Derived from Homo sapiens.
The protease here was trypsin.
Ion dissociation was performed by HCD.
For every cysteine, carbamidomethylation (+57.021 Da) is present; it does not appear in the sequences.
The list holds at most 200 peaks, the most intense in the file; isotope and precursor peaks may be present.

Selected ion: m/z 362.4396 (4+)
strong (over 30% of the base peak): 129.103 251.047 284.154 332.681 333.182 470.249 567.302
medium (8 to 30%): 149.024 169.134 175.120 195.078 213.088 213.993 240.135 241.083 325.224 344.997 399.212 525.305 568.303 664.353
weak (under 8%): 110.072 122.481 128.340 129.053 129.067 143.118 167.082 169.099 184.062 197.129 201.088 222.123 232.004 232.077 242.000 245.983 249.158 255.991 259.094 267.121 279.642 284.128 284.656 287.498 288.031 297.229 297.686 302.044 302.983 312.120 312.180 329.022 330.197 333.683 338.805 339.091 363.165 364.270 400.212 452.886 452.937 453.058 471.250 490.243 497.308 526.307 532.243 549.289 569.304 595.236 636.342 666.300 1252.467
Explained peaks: 175.12: y1, 312.18: y2, 399.21: y3, 470.25: y4, 567.30: y5, 284.15: y5^2+, 664.35: y6, 332.68: y6^2+, 222.12: y6^3+, 287.50: y8^3+, 330.20: y9^3+, 259.09: b2, 549.29: y5-H2O, 241.08: b2-H2O, 312.12: b3-H2O, 169.10: int(PA), 169.13: int(PV-CO), 197.13: int(PV), 201.09: int(EA), 325.22: int(KPV), 490.24: int(PPASH), 110.07: immonium H, 284.66: y5^2+ M+1, 333.18: y6^2+ M+1, 333.68: y6^2+ M+2, 400.21: y3 M+1, 471.25: y4 M+1, 568.30: y5 M+1, 569.30: y5 M+2
Proposed sequence: EEAEKPVPPASHR - 0.99
PTMs: none | Species: Homo sapiens | Measured neutral mass: 1445.729 Da